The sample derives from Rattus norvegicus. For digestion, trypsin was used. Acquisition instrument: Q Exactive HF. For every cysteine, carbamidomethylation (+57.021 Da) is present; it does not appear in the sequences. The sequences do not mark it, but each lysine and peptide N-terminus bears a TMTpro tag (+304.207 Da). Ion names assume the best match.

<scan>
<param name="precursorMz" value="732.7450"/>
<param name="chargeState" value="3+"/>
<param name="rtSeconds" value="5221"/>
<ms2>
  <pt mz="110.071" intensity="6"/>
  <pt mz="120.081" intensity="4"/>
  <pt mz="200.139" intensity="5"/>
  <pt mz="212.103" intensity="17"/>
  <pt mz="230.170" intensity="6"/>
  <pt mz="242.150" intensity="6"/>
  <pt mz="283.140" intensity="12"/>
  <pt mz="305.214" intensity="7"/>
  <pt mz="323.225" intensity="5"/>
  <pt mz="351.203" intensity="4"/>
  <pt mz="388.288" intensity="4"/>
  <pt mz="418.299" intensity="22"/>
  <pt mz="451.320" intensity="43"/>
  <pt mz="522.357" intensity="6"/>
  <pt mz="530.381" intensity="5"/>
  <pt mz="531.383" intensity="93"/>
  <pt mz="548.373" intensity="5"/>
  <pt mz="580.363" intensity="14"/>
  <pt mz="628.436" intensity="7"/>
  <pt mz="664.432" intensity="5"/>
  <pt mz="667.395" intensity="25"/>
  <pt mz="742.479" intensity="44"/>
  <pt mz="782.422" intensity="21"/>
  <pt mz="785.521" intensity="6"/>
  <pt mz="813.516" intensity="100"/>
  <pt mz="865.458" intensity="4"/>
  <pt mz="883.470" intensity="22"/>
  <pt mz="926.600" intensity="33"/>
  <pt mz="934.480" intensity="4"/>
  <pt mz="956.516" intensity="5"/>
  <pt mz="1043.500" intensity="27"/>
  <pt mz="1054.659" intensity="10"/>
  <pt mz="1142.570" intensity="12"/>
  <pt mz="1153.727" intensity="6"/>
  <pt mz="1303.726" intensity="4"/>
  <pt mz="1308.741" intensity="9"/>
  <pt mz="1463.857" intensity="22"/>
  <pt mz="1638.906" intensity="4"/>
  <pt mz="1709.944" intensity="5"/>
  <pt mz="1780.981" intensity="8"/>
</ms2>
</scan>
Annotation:
m/z 451.320: y1
m/z 580.363: y2
m/z 667.395: y3
m/z 782.422: y4
m/z 883.470: y5
m/z 1043.500: y6
m/z 1142.570: y7
m/z 418.299: b1
m/z 531.383: b2
m/z 628.436: b3
m/z 742.479: b4
m/z 813.516: b5
m/z 926.600: b6
m/z 1054.659: b7
m/z 1153.727: b8
m/z 865.458: y5-H2O
m/z 785.521: a5
m/z 212.103: int(PN)
m/z 242.150: int(IQ)
m/z 283.140: int(PNA)
m/z 305.214: intact tag
Putative IDs:
  LIPNAIQVCTDSEK - confident, 99%
Calculated mass: 2195.2117 Da
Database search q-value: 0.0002
From protein: GRAM domain containing 1B (Gramd1b, A0ABK0LIC7)
Protein's organism: Rattus norvegicus
Observed mass: 2195.213 Da
Order not fixed by the main ion series: none